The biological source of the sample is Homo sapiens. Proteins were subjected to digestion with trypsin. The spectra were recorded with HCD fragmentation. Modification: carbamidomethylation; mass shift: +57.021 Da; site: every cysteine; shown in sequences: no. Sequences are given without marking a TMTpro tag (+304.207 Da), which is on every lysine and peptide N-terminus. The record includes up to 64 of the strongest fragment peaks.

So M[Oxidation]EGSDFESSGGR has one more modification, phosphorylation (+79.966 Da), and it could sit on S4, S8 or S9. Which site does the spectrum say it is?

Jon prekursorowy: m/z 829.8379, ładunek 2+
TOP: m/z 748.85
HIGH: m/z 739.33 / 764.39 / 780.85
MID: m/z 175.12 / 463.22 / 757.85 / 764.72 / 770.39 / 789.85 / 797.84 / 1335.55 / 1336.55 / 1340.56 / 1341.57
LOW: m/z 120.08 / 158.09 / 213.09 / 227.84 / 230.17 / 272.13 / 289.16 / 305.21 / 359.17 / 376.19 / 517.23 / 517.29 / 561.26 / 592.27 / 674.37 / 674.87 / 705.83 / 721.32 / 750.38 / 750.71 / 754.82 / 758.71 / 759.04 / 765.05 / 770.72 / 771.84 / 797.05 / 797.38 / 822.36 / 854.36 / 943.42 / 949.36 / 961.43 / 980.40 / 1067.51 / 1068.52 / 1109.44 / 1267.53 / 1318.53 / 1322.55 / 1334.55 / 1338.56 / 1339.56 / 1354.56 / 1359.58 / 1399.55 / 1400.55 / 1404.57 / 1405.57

The site is S4, that is, M[Oxidation]EGS[Phospho]DFESSGGR. Compatible with y5 at 463.22, y7 at 739.33 and y8 at 854.36: S4. Not compatible: S8. With the modification on S4 there is a fit to y5 at 463.22, y7 at 739.33 and y8 at 854.36; with it on S9 there is not.

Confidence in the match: secure, 99%
Peak assignments:
ion	m/z
precursor-H3PO4++	780.85
y7	739.33
precursor-CH4SO++	797.84
y5	463.22
y1	175.12
y1-NH3	158.09
y10-H3PO4	980.40
imm(F)	120.08
y8	854.36
y11-H3PO4	1109.44
y3	289.16
y4	376.19
y3-NH3	272.13
tag ion	305.21
y4-NH3	359.17
y6	592.27
b5-H3PO4	822.36
y7-H2O	721.32
b2-CH4SO	517.29